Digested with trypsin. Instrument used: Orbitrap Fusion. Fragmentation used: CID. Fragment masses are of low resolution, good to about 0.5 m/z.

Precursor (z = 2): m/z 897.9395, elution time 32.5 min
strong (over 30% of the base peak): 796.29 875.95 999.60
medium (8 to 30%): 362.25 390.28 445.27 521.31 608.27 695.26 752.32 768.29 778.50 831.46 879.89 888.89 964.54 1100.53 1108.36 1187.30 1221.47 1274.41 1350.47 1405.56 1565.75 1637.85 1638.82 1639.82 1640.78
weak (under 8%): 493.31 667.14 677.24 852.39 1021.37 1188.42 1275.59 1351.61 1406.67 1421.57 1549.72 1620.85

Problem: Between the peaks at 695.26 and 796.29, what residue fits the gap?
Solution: The two peaks differ by 101.03; this matches threonine (T), residue mass 101.05.

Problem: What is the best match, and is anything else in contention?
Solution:
#1 (tmt)-C(cam)MSSTPAGSIEAQAR	secure

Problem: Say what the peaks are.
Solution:
- y4, 445.27
- y8, 831.46
- y10, 999.60
- y11, 1100.53
- y12, 1187.30
- y13, 1274.41
- y14, 1405.56
- b1, 390.28
- b2, 521.31
- b3, 608.27
- b4, 695.26
- b5, 796.29
- b7, 964.54
- b8, 1021.37
- b9, 1108.36
- b10, 1221.47
- b11, 1350.47
- b12, 1421.57
- b13, 1549.72
- b14, 1620.85
- b4-H2O, 677.24
- b5-H2O, 778.50
- a1, 362.25
- a2, 493.31
- a4, 667.14
- a5, 768.29
- prec-H2O²⁺, 888.89
- y12 isotope, 1188.42
- y13 isotope, 1275.59
- b11 isotope, 1351.61
- y14 isotope, 1406.67

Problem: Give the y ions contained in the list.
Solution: y4, y8, y10, y11, y12, y13 and y14.

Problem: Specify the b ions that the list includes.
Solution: b1, b2, b3, b4, b5, b7, b8, b9, b10, b11, b12, b13 and b14.

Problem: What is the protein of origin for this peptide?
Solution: Inactive tyrosine-protein kinase 7 (PTK7, Q13308), residues 481 to 495.